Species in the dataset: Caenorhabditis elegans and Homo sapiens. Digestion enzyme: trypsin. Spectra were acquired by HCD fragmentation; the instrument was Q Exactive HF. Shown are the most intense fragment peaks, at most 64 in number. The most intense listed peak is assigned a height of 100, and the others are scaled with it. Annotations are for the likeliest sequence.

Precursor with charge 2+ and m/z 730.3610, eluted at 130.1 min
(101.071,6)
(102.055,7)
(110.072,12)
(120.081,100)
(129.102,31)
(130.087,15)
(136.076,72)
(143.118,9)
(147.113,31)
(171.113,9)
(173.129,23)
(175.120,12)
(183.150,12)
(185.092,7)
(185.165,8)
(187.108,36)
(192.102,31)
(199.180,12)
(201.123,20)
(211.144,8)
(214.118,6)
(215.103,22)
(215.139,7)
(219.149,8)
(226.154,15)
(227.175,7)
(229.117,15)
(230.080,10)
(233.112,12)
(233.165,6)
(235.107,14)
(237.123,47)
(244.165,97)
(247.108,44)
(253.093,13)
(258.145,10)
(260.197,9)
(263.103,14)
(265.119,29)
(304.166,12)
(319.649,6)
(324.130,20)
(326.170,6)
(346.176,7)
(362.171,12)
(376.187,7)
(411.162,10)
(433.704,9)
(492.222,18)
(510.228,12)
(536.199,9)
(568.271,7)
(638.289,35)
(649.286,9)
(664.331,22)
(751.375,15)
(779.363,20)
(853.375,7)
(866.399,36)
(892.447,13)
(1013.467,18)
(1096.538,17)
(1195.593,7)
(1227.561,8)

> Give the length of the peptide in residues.
It contains 13 residues.

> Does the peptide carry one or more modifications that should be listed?
No reportable modification.

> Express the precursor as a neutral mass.
1458.707 Da; that is (m/z − 1.00728) times 2.

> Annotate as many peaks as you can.
147.11 is y1 +K; 244.17 is y2 +P; 664.33 is y6; 779.36 is y7 +D; 892.45 is y8 +I; 1096.54 is y10 +GF; 1195.59 is y11 +V; 265.12 is b2 +YT; 568.27 is b5 +VGF; 129.10 is y1-H2O; 130.09 is y1-NH3; 226.15 is y2-H2O; 247.11 is b2-H2O; 346.18 is b3-H2O; 237.12 is a2; 173.13 is int TV-CO; 201.12 is int TV; 229.12 is int ID; 235.11 is int FD-CO; 258.15 is int TVG; 263.10 is int FD; 304.17 is int VGF; 376.19 is int FID; 120.08 is F immonium; 136.08 is Y immonium

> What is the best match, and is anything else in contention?
YTVGFIDGTFDPK
How sure: firm, 99%

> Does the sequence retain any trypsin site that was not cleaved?
Count: 0.

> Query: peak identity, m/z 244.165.
The annotation at m/z 244.165 is y2, which stands for the last 2 residues (PK), charge 1+.